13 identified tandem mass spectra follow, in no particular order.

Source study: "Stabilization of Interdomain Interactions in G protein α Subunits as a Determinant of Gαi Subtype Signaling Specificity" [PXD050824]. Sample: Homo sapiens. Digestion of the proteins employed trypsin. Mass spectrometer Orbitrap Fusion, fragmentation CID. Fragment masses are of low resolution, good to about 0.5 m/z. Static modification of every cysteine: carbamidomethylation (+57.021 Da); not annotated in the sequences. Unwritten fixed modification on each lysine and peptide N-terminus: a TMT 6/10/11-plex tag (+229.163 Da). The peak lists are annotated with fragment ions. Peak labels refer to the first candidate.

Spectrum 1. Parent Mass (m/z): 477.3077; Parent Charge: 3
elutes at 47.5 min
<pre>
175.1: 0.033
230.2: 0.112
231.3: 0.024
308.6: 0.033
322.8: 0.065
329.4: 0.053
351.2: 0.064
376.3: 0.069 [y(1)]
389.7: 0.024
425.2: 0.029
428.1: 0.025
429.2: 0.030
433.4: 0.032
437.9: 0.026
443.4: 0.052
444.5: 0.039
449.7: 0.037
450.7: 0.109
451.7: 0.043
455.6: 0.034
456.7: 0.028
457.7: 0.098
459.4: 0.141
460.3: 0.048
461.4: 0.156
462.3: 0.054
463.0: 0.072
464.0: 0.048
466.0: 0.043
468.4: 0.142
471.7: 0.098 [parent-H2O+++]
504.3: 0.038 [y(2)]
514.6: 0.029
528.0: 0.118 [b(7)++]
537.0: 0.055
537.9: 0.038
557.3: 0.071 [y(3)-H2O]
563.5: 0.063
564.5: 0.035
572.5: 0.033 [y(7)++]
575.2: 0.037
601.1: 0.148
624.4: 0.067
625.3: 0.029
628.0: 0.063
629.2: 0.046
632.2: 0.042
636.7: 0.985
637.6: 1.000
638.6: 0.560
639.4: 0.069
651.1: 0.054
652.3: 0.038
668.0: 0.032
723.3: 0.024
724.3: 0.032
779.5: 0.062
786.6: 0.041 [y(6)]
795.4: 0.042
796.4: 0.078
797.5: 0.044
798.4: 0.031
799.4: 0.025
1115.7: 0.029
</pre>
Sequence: GKGPGAQK [90%]
Precursor mass error: -0.6 ppm
Protein match: Nucleic acid dioxygenase ALKBH1 (ALKBH1, Q13686)

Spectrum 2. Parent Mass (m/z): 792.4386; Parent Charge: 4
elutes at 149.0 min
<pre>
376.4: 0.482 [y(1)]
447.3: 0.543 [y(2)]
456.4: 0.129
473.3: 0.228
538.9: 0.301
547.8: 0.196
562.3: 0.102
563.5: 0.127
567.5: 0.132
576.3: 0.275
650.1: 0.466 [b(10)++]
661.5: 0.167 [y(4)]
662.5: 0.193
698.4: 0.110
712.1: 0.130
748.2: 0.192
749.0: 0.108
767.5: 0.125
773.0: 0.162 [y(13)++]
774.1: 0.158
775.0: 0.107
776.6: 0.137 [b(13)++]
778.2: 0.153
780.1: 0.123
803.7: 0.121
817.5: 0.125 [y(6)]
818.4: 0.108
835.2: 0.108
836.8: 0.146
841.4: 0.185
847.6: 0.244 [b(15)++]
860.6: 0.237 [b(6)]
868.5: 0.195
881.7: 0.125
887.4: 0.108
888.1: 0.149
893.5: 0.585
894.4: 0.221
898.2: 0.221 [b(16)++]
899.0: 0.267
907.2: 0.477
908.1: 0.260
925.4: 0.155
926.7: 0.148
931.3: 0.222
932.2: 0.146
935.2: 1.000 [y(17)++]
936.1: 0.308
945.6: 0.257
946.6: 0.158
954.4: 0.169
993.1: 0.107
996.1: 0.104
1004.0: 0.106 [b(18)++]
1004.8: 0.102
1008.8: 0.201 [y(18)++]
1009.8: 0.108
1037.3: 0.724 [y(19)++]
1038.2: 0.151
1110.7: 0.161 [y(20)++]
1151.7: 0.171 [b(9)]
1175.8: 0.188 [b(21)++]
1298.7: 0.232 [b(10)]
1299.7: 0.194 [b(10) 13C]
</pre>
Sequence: LDSLTTSFGFPVGAATLVDEVGVDVAK [90%]
Precursor mass error: +1.2 ppm
Protein match: Trifunctional enzyme subunit alpha, mitochondrial (HADHA, P40939)

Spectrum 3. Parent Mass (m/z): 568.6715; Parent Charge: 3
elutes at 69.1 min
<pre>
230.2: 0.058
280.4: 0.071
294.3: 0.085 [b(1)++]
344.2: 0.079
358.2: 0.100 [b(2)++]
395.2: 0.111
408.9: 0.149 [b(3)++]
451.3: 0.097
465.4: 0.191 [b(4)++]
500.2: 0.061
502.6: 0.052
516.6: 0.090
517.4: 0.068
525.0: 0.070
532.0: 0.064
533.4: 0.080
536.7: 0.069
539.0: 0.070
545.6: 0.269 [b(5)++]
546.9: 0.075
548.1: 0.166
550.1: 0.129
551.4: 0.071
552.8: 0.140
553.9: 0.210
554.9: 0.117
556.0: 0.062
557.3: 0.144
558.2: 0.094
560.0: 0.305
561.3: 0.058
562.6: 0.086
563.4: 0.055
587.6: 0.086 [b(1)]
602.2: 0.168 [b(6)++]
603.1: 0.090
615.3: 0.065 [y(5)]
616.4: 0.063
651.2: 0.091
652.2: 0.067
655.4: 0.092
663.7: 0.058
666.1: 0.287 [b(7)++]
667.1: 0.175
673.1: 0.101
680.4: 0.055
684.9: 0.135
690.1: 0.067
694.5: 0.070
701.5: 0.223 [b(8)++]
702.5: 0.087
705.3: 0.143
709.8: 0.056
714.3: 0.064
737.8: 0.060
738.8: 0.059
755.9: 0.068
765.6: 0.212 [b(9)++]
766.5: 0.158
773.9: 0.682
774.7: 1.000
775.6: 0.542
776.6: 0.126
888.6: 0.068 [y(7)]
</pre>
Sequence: KQTLCLQAQR [99%]
Precursor mass error: +0.5 ppm
Protein match: WASH complex subunit 2A (WASHC2A, Q641Q2)

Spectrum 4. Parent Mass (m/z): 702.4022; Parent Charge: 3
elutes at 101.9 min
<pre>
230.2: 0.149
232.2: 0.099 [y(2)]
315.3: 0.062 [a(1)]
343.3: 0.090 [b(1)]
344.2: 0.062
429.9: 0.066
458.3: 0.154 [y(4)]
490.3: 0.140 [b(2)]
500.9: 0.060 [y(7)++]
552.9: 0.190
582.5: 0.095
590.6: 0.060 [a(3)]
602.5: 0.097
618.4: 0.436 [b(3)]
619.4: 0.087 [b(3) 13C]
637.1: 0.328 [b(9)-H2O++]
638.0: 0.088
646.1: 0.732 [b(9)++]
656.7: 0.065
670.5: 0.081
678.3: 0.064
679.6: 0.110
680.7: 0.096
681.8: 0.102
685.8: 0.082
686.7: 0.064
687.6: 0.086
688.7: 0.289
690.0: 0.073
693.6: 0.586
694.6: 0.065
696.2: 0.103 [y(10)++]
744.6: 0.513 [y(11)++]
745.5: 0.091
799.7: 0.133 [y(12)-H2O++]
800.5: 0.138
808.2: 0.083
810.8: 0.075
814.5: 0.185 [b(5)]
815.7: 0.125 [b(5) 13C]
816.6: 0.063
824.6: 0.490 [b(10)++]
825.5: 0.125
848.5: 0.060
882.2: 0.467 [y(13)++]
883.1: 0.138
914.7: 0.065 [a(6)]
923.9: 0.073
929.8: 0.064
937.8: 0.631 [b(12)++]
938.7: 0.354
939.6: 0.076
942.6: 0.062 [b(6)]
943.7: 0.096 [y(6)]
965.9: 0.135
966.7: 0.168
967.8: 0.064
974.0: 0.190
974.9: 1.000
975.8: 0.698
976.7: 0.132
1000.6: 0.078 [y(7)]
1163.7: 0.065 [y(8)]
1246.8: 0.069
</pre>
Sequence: LFQPVQYGQKPEGR [99%]
Precursor mass error: +0.6 ppm
Protein match: E1A-binding protein p400 (EP400, Q96L91)

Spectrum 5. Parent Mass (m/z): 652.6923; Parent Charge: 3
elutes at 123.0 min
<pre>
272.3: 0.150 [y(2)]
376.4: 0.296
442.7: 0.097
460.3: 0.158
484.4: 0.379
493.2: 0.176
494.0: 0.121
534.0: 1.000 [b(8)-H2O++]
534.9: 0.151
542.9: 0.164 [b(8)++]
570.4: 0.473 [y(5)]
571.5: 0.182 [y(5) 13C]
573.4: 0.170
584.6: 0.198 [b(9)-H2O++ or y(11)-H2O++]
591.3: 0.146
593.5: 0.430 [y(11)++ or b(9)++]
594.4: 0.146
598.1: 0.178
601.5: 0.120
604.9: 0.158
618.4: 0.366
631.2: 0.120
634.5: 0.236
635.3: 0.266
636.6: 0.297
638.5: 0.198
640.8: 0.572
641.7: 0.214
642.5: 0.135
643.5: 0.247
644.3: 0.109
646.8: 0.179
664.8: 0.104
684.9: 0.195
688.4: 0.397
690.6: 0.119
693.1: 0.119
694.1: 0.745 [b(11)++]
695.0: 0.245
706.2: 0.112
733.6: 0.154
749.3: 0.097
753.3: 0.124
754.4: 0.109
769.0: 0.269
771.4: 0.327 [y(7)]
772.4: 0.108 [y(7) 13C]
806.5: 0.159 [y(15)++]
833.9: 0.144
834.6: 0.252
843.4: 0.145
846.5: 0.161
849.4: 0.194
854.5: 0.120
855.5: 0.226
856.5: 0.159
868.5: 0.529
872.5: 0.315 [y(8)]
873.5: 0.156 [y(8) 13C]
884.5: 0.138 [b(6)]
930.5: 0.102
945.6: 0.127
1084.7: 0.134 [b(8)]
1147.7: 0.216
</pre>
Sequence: DIALEITVTNSPSNPR [90%]
Precursor mass error: +1.2 ppm
Protein match: Integrin alpha-6 (ITGA6, P23229)

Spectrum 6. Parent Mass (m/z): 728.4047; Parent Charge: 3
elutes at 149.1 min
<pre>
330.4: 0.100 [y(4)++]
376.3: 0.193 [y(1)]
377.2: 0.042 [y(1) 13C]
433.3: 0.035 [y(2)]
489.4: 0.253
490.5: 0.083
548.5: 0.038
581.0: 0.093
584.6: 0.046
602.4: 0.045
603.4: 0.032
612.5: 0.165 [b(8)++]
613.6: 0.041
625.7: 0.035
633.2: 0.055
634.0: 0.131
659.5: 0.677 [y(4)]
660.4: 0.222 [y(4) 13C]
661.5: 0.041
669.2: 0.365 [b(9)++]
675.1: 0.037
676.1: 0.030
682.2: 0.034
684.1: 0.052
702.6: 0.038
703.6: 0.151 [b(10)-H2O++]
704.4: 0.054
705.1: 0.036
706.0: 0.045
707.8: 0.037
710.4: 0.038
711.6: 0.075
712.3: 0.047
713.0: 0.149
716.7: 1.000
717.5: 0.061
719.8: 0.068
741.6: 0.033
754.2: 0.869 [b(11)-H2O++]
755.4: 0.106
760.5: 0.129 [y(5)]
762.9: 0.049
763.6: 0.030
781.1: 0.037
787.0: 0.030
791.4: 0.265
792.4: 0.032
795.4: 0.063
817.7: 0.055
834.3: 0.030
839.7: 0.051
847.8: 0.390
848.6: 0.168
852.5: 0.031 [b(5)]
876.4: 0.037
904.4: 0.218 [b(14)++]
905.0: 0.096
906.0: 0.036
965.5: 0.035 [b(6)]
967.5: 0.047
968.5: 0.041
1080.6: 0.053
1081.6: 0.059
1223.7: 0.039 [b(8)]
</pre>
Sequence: NFLTFLEELSTPEGK [99%]
Precursor mass error: -0.2 ppm
Protein match: Protein TASOR (TASOR, Q9UK61)

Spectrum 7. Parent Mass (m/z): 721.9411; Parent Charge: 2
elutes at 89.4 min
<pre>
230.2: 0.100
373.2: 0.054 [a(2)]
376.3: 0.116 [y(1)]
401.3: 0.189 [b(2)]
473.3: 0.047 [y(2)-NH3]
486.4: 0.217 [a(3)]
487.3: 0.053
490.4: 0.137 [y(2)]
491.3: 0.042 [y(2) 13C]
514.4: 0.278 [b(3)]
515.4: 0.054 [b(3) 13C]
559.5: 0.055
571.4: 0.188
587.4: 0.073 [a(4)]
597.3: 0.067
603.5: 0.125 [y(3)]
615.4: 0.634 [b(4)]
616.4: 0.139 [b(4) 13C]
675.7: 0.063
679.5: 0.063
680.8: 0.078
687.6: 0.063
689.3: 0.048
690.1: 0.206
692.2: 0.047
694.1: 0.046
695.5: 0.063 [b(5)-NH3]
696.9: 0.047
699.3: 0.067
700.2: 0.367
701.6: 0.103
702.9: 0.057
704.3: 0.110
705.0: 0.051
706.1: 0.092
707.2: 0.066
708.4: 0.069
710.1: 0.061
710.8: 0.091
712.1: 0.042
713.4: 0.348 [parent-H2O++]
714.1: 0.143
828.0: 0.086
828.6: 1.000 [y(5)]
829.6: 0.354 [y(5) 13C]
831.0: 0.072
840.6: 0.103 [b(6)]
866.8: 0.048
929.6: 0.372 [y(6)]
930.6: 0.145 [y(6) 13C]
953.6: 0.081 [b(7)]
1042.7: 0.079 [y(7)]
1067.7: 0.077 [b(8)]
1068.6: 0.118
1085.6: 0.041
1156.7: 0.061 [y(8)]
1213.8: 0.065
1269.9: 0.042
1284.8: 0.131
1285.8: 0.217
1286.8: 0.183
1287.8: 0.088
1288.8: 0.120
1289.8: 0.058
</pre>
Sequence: GNITPQLNK [99%]
Precursor mass error: +1.2 ppm
Protein match: Bridge-like lipid transfer protein family member 3B (BLTP3B, A0JNW5)

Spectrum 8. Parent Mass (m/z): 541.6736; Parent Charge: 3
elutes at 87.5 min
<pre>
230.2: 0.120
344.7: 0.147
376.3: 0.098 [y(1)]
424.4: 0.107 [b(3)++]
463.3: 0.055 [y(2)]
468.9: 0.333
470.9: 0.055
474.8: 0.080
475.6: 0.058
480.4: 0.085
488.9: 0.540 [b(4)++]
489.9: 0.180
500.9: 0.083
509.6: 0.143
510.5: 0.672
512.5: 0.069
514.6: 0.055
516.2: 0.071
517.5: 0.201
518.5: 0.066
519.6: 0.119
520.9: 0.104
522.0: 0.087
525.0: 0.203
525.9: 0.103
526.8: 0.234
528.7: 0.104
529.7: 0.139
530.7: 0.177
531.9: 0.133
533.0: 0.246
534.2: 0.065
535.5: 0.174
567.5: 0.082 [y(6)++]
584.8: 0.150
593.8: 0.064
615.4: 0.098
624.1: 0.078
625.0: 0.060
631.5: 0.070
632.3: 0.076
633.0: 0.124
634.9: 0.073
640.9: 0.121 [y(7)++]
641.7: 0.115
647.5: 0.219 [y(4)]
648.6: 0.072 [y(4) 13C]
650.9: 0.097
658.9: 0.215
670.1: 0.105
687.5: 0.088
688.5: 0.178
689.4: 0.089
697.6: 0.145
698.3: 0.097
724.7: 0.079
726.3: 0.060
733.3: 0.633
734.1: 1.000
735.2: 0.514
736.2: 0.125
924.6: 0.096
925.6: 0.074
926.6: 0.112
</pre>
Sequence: LFKEPSSK [95%]
Precursor mass error: -1.4 ppm
Protein match: Calmodulin-regulated spectrin-associated protein 1 (CAMSAP1, Q5T5Y3)

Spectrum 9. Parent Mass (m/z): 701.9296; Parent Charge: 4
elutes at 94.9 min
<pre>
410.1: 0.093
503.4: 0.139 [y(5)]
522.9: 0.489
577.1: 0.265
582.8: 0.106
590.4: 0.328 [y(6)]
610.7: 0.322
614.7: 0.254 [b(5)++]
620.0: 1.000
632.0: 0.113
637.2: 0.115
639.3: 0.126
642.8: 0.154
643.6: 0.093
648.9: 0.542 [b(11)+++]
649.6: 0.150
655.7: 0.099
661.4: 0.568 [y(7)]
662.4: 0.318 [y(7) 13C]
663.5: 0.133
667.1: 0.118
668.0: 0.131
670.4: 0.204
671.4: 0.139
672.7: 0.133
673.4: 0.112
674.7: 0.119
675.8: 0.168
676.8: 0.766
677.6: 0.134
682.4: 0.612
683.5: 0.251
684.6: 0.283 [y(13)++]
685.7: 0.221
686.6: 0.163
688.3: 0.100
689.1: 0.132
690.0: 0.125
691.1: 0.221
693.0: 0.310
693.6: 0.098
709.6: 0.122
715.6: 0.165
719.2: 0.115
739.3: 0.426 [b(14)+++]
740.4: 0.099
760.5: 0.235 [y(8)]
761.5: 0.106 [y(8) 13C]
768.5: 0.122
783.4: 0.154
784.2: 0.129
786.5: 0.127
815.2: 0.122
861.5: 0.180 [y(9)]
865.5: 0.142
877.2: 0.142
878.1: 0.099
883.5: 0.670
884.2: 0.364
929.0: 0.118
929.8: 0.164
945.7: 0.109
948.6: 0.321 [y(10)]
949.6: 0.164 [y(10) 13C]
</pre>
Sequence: GKIIKPLQYQSTVASGTVAR [99%]
Precursor mass error: +0.0 ppm
Protein match: Nucleolar GTP-binding protein 2 (GNL2, Q13823)

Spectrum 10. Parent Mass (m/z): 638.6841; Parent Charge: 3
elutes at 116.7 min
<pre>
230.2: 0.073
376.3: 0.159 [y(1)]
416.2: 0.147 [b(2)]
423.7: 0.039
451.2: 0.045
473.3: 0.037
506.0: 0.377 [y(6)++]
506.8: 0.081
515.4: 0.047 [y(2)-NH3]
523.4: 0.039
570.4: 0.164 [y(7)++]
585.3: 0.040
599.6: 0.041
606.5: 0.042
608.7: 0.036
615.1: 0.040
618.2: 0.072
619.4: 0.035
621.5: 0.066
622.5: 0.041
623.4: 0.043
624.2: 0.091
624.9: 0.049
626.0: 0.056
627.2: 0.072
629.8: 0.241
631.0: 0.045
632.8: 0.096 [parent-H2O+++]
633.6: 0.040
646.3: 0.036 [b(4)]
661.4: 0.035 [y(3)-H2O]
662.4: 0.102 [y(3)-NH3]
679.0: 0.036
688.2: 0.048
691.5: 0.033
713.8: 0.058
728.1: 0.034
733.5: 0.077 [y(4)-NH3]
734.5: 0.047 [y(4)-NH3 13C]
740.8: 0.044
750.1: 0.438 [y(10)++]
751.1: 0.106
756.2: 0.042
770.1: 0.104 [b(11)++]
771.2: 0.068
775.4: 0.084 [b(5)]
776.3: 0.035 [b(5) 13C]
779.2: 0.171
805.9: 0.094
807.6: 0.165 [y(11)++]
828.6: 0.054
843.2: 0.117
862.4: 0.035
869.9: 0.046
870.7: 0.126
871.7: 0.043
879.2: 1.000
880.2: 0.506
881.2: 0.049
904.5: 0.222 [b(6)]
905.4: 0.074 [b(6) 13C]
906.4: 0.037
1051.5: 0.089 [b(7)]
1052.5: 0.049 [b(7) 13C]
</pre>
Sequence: ADTEEEFLAFRK [99%]
Precursor mass error: +0.2 ppm
Protein match: Proliferation marker protein Ki-67 (MKI67, P46013)

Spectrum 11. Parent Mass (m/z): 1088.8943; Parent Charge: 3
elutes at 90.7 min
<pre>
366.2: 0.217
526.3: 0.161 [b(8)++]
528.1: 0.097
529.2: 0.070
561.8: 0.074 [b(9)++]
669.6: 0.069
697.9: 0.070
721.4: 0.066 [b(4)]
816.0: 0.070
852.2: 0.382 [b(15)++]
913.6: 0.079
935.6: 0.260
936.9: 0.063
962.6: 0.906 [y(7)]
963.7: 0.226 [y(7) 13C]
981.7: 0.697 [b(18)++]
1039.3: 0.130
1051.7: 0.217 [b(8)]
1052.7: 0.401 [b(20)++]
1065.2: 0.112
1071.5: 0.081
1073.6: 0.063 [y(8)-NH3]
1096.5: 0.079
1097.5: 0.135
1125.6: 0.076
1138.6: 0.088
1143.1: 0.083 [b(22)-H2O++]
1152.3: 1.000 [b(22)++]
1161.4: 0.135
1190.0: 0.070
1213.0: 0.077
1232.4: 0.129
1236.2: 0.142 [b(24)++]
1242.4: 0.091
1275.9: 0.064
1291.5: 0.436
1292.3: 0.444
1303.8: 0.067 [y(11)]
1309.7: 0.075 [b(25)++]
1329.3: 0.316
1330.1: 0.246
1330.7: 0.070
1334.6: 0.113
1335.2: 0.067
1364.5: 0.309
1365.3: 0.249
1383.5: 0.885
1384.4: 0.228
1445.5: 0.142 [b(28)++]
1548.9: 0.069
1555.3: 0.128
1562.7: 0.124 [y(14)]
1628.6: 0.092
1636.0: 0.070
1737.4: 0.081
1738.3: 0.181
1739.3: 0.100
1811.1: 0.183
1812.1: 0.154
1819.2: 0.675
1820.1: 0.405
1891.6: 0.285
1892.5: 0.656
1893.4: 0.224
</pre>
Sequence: RVVHASGDASYSAGDSGDAAAQPAFTGIK [90%]
Precursor mass error: +1.0 ppm
Protein match: Band 4.1-like protein 3 (EPB41L3, Q9Y2J2)

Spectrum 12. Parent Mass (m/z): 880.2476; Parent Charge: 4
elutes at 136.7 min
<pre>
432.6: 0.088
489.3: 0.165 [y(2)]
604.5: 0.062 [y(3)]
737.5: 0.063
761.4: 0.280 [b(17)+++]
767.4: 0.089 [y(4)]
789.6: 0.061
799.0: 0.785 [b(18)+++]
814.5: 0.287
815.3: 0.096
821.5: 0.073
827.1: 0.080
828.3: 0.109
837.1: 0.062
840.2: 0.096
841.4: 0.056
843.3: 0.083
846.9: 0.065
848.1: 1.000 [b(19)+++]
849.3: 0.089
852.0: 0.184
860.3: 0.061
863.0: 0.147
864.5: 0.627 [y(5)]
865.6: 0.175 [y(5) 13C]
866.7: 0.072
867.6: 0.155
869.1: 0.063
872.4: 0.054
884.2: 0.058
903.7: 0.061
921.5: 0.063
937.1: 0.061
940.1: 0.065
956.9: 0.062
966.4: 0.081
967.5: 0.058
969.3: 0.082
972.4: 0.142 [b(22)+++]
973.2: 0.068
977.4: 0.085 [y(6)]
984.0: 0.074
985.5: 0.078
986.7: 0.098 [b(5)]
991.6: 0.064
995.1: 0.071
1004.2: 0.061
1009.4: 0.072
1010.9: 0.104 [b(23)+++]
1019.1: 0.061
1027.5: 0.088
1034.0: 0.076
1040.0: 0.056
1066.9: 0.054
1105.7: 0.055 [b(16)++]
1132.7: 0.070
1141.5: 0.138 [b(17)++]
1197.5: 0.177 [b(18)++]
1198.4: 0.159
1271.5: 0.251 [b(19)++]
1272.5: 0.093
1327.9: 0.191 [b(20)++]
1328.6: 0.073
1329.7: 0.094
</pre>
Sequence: NMGKPAQPALSREELEALFLPYDLK [90%]
Precursor mass error: -0.3 ppm
Protein match: RNA cytidine acetyltransferase (NAT10, Q9H0A0)

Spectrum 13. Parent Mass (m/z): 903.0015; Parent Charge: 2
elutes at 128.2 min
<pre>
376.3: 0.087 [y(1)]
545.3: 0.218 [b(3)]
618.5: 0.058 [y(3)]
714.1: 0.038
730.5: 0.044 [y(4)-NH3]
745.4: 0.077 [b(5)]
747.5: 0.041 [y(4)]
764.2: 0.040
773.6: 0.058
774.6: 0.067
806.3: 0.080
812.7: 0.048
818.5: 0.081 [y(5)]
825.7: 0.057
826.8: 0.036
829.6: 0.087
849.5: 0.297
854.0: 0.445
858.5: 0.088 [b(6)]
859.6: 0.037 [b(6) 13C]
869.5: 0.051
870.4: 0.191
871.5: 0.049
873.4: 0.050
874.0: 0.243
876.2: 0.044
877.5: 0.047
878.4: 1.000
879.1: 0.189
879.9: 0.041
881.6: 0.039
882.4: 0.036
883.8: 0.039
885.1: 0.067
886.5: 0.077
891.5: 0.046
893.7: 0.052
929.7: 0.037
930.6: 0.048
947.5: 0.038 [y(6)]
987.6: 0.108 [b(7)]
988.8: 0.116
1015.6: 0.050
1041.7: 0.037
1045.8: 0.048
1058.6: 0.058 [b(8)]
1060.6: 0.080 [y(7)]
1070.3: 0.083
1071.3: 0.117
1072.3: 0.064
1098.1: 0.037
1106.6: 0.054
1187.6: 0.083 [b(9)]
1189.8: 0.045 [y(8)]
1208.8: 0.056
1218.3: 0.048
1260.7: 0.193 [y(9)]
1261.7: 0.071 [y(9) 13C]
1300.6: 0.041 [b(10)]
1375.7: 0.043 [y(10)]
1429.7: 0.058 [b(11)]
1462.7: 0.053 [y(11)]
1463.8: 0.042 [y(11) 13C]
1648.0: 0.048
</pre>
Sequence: ISDAELEAELEK [99%]
Precursor mass error: +0.7 ppm
Protein match: Charged multivesicular body protein 7 (CHMP7, Q8WUX9)